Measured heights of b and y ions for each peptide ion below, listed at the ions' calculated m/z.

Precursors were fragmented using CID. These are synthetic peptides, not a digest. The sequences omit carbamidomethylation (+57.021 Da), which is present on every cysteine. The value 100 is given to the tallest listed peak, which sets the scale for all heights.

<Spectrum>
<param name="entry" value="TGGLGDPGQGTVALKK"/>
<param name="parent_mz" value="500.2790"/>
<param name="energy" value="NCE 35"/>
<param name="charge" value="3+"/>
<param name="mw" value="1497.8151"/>
<mzs>147.113 159.076 216.098 230.168 275.208 279.702 329.182 330.226 358.737 386.203 388.292 422.766 451.277 459.329 499.803 501.230 557.317 558.397 585.828 642.370 655.305 659.445 670.880 676.862 699.391 716.466 783.363 840.385 844.525 901.547 941.432 998.599 1040.501 1111.538 1170.648 1224.622</mzs>
<intensities>1 6 15 1 1 1 16 3 1 1 1 3 3 2 1 1 8 2 75 20 1 1 100 1 28 6 1 1 1 2 1 2 1 1 1 1</intensities>
<assignment>"y(1)" "b(2)" "b(3)" "y(4)^2" "y(2)" "y(5)^2" "b(4)" "y(6)^2" "y(7)^2" "b(5)" "y(3)" "y(8)^2" "y(9)^2" "y(4)" "y(10)^2" "b(6)" "y(11)^2" "y(5)" "y(12)^2" "y(13)^2" "b(8)" "y(6)" "y(14)^2" "b(15)^2" "y(15)^2" "y(7)" "b(9)" "b(10)" "y(8)" "y(9)" "b(11)" "y(10)" "b(12)" "b(13)" "y(12)" "b(14)"</assignment>
</Spectrum>

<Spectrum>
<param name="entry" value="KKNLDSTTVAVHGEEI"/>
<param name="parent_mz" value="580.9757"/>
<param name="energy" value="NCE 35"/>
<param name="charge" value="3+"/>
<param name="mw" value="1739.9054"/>
<mzs>186.124 257.197 261.145 300.179 342.172 343.695 371.240 377.690 390.187 394.219 427.224 444.743 447.209 477.748 484.324 494.277 528.272 529.796 571.788 584.267 599.351 629.302 647.859 676.370 683.336 686.383 740.891 754.373 787.431 805.413 853.441 888.479 954.489 987.547 1055.537 1058.584 1142.569 1157.652</mzs>
<intensities>1 1 1 1 1 1 1 1 1 2 5 7 1 2 1 12 4 6 4 1 2 1 4 3 7 1 37 15 5 100 7 2 3 1 1 1 1 1</intensities>
<assignment>"b(3)^2" "b(2)" "y(2)" "b(5)^2" "y(6)^2" "b(6)^2" "b(3)" "y(7)^2" "y(3)" "b(7)^2" "y(8)^2" "b(8)^2" "y(4)" "y(9)^2" "b(4)" "b(9)^2" "y(10)^2" "b(10)^2" "y(11)^2" "y(5)" "b(5)" "y(12)^2" "b(12)^2" "b(13)^2" "y(6)" "b(6)" "b(14)^2" "y(7)" "b(7)" "b(15)^2" "y(8)" "b(8)" "y(9)" "b(9)" "y(10)" "b(10)" "y(11)" "b(11)"</assignment>
</Spectrum>

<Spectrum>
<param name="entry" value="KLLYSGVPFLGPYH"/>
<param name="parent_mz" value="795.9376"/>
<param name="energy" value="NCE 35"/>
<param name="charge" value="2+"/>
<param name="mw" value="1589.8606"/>
<mzs>242.186 319.140 355.270 381.231 415.713 416.193 473.214 503.292 518.334 537.274 586.298 588.345 605.366 618.806 636.871 662.387 675.348 731.890 733.367 761.456 830.420 858.508 929.488 986.509 1005.577 1073.542 1118.661 1175.682 1236.605 1272.735 1349.689 1435.798 1462.773</mzs>
<intensities>1 2 4 1 1 7 20 1 8 1 11 1 7 1 1 2 4 1 8 65 100 2 5 17 10 30 24 10 20 1 14 16 6</intensities>
<assignment>"b(2)" "y(2)" "b(3)" "b(7)^2" "y(7)^2" "y(3)" "y(4)" "b(9)^2" "b(4)" "y(10)^2" "y(5)" "b(11)^2" "b(5)" "y(11)^2" "b(12)^2" "b(6)" "y(12)^2" "y(13)^2" "y(6)" "b(7)" "y(7)" "b(8)" "y(8)" "y(9)" "b(9)" "y(10)" "b(10)" "b(11)" "y(11)" "b(12)" "y(12)" "b(13)" "y(13)"</assignment>
</Spectrum>

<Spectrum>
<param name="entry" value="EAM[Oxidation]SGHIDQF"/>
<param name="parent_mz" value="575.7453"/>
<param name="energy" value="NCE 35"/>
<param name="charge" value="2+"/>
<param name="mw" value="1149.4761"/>
<mzs>166.086 201.087 294.145 315.121 330.161 348.122 358.672 409.172 429.177 435.154 475.705 492.176 493.206 511.224 522.256 629.235 659.315 716.336 742.319 803.368 857.346 950.404 985.404 1021.441</mzs>
<intensities>12 2 26 1 41 5 2 10 10 5 44 3 100 14 11 6 6 10 9 33 29 10 17 2</intensities>
<assignment>"y(1)" "b(2)" "y(2)" "b(6)^2" "y(5)^2" "b(3)" "y(6)^2" "y(3)" "b(8)^2" "b(4)" "y(8)^2" "b(5)" "b(9)^2" "y(9)^2" "y(4)" "b(6)" "y(5)" "y(6)" "b(7)" "y(7)" "b(8)" "y(8)" "b(9)" "y(9)"</assignment>
</Spectrum>

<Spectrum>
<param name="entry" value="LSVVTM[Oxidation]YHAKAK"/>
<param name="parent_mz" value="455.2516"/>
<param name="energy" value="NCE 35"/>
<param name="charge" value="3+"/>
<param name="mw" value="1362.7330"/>
<mzs>147.113 201.123 209.145 218.150 277.674 300.192 346.245 359.206 399.260 417.282 432.723 474.236 483.247 500.308 532.781 554.341 573.802 582.316 609.321 625.832 647.343 717.404 810.407 864.440 947.466 965.487 1018.503 1064.556</mzs>
<intensities>1 16 1 1 1 2 1 1 3 1 3 3 15 1 36 1 6 100 1 32 1 1 1 1 1 1 1 1</intensities>
<assignment>"y(1)" "b(2)" "y(4)^2" "y(2)" "y(5)^2" "b(3)" "y(3)" "y(6)^2" "b(4)" "y(4)" "y(7)^2" "b(8)^2" "y(8)^2" "b(5)" "y(9)^2" "y(5)" "b(10)^2" "y(10)^2" "b(11)^2" "y(11)^2" "b(6)" "y(6)" "b(7)" "y(7)" "b(8)" "y(8)" "b(9)" "y(9)"</assignment>
</Spectrum>

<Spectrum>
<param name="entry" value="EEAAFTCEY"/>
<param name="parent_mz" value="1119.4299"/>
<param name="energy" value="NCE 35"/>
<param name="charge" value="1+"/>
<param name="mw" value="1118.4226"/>
<mzs>311.124 330.130 401.167 471.154 548.235 572.202 649.283 719.271 790.308 809.313 861.345 938.356 990.387</mzs>
<intensities>1 3 6 28 13 60 26 56 38 35 43 100 1</intensities>
<assignment>"y(2)" "b(3)" "b(4)" "y(3)" "b(5)" "y(4)" "b(6)" "y(5)" "y(6)" "b(7)" "y(7)" "b(8)" "y(8)"</assignment>
</Spectrum>

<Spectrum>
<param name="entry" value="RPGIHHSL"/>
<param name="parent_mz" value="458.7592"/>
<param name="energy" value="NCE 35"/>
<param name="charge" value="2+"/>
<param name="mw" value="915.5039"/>
<mzs>219.134 254.161 303.672 311.183 332.182 349.696 356.193 380.709 393.212 424.267 493.252 561.326 606.336 663.357 698.385 760.410</mzs>
<intensities>8 12 1 1 1 49 22 7 100 11 7 58 2 7 11 4</intensities>
<assignment>"y(2)" "b(2)" "y(5)^2" "b(3)" "y(6)^2" "b(6)^2" "y(3)" "y(7)^2" "b(7)^2" "b(4)" "y(4)" "b(5)" "y(5)" "y(6)" "b(6)" "y(7)"</assignment>
</Spectrum>